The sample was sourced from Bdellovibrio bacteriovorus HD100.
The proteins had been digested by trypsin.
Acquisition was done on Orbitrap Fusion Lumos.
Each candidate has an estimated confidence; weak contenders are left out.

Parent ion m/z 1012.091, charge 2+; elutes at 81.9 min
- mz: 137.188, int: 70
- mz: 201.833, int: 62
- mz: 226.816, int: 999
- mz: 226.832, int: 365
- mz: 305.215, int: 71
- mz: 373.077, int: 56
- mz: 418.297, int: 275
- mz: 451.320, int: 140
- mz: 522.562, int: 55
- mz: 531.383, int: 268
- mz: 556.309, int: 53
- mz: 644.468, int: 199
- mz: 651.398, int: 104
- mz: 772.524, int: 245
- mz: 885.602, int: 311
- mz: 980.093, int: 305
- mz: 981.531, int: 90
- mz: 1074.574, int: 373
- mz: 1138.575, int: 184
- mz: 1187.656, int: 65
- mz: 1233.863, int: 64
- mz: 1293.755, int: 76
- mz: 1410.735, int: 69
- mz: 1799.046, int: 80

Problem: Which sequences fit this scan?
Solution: [+304.2071]-ILIQLPGM[+15.9949]ADAEK[+304.2071]
Chance of being right: 99%
Other candidates: none

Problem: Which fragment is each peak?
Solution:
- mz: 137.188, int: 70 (unknown)
- mz: 201.833, int: 62 (unknown)
- mz: 226.816, int: 999 (unknown)
- mz: 226.832, int: 365 (unknown)
- mz: 305.215, int: 71 (intact tag)
- mz: 373.077, int: 56 (unknown)
- mz: 418.297, int: 275 (b1)
- mz: 451.320, int: 140 (y1)
- mz: 522.562, int: 55 (unknown)
- mz: 531.383, int: 268 (b2)
- mz: 556.309, int: 53 (unknown)
- mz: 644.468, int: 199 (b3)
- mz: 651.398, int: 104 (y3)
- mz: 772.524, int: 245 (b4)
- mz: 885.602, int: 311 (b5)
- mz: 980.093, int: 305 (parent-CH4SO^2+)
- mz: 981.531, int: 90 (unknown)
- mz: 1074.574, int: 373 (y8-CH4SO)
- mz: 1138.575, int: 184 (y8)
- mz: 1187.656, int: 65 (y9-CH4SO)
- mz: 1233.863, int: 64 (unknown)
- mz: 1293.755, int: 76 (unknown)
- mz: 1410.735, int: 69 (unknown)
- mz: 1799.046, int: 80 (unknown)